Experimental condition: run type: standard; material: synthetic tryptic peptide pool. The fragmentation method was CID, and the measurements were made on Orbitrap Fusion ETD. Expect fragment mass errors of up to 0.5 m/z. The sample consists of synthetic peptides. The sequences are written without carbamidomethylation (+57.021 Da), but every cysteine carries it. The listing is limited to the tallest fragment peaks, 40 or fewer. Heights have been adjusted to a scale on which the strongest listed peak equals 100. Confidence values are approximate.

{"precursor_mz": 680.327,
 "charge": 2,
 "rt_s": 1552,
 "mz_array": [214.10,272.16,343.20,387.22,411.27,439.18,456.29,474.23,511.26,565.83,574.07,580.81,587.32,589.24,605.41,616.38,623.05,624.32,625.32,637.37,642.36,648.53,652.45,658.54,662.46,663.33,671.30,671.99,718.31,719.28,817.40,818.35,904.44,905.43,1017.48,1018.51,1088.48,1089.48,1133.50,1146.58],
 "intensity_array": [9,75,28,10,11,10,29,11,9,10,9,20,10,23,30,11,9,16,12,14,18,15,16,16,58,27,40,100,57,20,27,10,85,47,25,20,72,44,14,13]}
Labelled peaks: y2+ +PR 272.16, y3+ +D 387.22, y4+ +S 474.23, y5+ +D 589.24, y7+ +EV 817.40, y8+ +S 904.44, b4+ 456.29, b10+ 1088.48, b4-NH3+ 439.18, prec-H2O++ 671.30, y7+ isotope 818.35, y8+ isotope 905.43, b10+ isotope 1089.48
Sequences that fit:
* NEIVSEVDSDPR (50%)
* NEISVEVDSDPR (25%)
* anything else (25%)
These differ by one swap of neighbours.
Neutral mass: 1358.639 Da